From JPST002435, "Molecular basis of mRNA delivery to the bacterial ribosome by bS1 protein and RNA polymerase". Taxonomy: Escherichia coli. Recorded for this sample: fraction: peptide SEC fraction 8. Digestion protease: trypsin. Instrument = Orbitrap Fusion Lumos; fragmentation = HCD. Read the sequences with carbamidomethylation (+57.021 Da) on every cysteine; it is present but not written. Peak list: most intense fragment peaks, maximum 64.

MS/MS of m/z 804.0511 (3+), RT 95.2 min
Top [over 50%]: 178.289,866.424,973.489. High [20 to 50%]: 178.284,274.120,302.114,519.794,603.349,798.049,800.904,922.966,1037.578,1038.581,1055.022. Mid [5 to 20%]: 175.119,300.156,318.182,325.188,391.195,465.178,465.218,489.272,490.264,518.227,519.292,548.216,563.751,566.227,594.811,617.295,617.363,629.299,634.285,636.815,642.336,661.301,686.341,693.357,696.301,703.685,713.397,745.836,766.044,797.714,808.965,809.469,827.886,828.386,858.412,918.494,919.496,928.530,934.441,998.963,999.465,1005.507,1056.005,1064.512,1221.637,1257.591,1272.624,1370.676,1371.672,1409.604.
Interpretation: DWYTLMNTIIN(-17.03)GSASEADAARK
Probability: 0.35
Other possibilities: none
Measured neutral mass: 2409.131 Da
Peak annotations: 1005.51 -> y10; 1272.62 -> y13 +IN(-17.03)G; 636.82 -> y13(2+); 693.36 -> y14(2+) +I; 800.90 -> y16(2+) +NT; 866.42 -> y17(2+) +M; 922.97 -> y18(2+) +L; 973.49 -> y19(2+) +T; 1055.02 -> y20(2+) +Y; 703.69 -> y20(3+); 302.11 -> b2 +DW; 465.18 -> b3 +Y; 566.23 -> b4 +T; 548.22 -> b4-18; 661.30 -> b5-18; 274.12 -> a2; 798.05 -> precursor-18(3+)